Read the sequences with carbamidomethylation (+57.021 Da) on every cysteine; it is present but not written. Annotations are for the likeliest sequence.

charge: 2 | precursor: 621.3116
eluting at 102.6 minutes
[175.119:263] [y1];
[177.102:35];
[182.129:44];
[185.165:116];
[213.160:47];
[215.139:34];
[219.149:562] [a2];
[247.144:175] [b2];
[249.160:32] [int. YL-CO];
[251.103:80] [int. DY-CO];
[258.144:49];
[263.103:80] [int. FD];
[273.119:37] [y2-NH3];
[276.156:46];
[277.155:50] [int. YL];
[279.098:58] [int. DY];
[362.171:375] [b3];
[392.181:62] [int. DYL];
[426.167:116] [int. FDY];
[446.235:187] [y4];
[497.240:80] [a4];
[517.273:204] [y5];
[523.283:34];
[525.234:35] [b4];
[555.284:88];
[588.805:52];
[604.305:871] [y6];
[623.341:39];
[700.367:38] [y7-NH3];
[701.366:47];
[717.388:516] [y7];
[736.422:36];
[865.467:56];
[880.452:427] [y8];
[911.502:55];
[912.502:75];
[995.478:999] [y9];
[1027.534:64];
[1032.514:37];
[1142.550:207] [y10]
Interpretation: VFDYLSAGVDR, probability 0.99
Calculated monoisotopic mass: 1240.6088 Da | Matched intensity: 85% | Bond coverage: 8 of 10 | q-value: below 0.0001 | Protein: Putative restriction endonuclease domain-containing protein (aq_037, O66453) | Residues: 119-129 | Observed mass: 1240.609 Da

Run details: Taxonomy: Aquifex aeolicus. The sample: strain: VF5; material: cells; medium: SME mineral medium with thiosulfate under H2/CO2; time: late exponential phase; extract: total protein extract (5% SDS), S-Trap digestion. Cleavage enzyme: trypsin. Data were collected with HCD fragmentation on Q Exactive.